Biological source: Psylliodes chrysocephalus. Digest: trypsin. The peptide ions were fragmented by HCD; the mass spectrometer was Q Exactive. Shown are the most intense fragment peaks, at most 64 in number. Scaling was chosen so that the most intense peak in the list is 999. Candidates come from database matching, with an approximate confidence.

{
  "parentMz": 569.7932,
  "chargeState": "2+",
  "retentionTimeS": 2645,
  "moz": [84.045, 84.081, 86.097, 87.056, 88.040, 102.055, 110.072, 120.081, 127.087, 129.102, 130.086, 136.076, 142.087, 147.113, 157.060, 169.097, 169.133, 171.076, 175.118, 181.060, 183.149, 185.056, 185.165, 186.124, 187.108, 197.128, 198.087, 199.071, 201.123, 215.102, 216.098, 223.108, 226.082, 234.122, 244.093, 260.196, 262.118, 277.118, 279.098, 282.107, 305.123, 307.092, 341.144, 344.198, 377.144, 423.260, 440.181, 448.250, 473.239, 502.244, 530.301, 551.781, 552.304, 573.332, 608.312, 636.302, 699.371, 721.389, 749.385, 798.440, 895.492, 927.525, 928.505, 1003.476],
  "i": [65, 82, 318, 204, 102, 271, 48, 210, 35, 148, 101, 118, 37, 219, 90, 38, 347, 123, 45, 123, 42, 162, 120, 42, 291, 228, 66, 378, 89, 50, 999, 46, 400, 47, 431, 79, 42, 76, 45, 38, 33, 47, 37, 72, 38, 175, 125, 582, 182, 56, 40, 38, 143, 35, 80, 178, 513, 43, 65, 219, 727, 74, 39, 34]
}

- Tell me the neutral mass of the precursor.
  With 1.00728 as the proton mass, (m/z − 1.00728) × 2 = 1137.572 Da.

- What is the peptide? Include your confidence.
  NEPVFEYLK - confident

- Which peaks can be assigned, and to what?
  Imm-E-H2O (84.045), Imm-K-NH3 (84.081), Imm-L/I (86.097), a1+ (87.056), Imm-E (102.055), Imm-F (120.081), y1-H2O+ (129.102), y1-NH3+ (130.086), Imm-Y (136.076), y1+ (147.113), int PV-CO (169.133), int PV (197.128), a2+ (216.098), b2-H2O+ (226.082), b2+ (244.093), y2+ (260.196), int FE (277.118), b3+ (341.144), int PVF (344.198), y3+ (423.260), int FEY (440.181), y7++ (448.250), int EPVF (473.239), y4+ (552.304), int PVFEY (636.302), y5+ (699.371), int PVFEYL (749.385), y6+ (798.440), y7+ (895.492)